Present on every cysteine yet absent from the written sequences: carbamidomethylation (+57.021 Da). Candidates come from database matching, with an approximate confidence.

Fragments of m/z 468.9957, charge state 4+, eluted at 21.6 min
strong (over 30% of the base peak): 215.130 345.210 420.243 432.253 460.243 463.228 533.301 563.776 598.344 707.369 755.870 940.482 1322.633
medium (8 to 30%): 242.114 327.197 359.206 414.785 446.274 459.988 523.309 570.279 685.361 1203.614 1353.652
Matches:
1. TTEKTEHLADLTTSLGR	90%
PTMs: none
Chemical formula: C78H133N23O30
Monoisotopic mass: 1871.9589 Da
Precursor mass error: -2.8 ppm
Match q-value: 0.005
Order taken from the database: T1-K4, T5-L8, A9-D10, L11-T12, S14-R17
What each peak is:
| m/z | ion |
|---|---|
| 432.25 | y4 |
| 460.24 | b4 |
| 533.30 | y5 |
| 563.78 | b10++ |
| 707.37 | y13++ |
| 755.87 | b14-H2O++ |
| 940.48 | b8 |
| 1322.63 | b12-H2O |

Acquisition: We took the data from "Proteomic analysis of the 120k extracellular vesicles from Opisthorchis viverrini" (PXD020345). organism=Opisthorchis viverrini. Proteins were digested with trypsin. Measured on TripleTOF 6600.